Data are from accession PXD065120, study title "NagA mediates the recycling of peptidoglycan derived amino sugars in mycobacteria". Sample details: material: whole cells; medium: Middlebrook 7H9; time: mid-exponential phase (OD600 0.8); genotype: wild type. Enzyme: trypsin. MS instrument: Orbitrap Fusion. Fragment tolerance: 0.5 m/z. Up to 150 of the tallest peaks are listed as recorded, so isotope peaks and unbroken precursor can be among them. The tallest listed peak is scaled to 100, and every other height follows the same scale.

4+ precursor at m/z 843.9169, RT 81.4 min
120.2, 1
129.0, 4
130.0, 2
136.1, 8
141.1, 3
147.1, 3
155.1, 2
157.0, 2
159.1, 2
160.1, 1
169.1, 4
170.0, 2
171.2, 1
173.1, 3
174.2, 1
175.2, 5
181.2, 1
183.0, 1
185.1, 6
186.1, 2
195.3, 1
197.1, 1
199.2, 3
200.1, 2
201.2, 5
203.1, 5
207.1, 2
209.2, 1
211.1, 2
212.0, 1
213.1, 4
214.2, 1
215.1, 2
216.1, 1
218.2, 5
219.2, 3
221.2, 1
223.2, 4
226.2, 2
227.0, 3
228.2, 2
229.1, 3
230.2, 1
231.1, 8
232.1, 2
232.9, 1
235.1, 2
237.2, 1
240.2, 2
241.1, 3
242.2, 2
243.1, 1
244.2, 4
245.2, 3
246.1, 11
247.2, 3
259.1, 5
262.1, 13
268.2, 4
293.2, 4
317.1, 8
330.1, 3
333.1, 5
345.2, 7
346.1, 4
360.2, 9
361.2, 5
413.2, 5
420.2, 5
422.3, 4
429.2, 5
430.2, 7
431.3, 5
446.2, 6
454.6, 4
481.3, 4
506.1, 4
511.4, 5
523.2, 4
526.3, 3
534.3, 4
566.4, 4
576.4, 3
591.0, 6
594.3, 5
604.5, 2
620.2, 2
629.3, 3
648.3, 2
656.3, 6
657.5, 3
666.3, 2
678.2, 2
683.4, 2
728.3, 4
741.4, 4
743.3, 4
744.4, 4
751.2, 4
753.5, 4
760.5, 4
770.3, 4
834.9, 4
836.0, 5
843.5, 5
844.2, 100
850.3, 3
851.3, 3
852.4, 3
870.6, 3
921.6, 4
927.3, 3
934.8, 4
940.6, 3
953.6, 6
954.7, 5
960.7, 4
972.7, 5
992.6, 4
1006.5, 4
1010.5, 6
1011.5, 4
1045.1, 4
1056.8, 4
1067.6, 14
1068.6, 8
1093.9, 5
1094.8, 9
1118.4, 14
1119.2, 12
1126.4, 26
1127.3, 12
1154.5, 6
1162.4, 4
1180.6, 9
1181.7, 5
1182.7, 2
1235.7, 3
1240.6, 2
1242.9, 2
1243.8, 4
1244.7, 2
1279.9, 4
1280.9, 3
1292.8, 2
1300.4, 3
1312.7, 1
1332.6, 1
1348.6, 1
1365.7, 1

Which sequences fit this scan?
GGMVLATEEYAPAVDKGC(+57.02)PM(+15.99)VLGGPLSHVMAAK
Conf.: secure, 98%
Alternative assignments: none in contention

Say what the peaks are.
imm. Y 136.1, y1 147.1, y2-NH3 201.2, y2 218.2, b3 246.1, b4 345.2, y4 420.2, a5 430.2, y12++ 591.0, y6 656.3, y7 743.3, y9 953.6, y9 iso1 954.7, y10 1010.5, y10 iso1 1011.5, y11 1067.6, y11 iso1 1068.6, y22++ 1126.4, y12 1180.6, y12 iso1 1181.7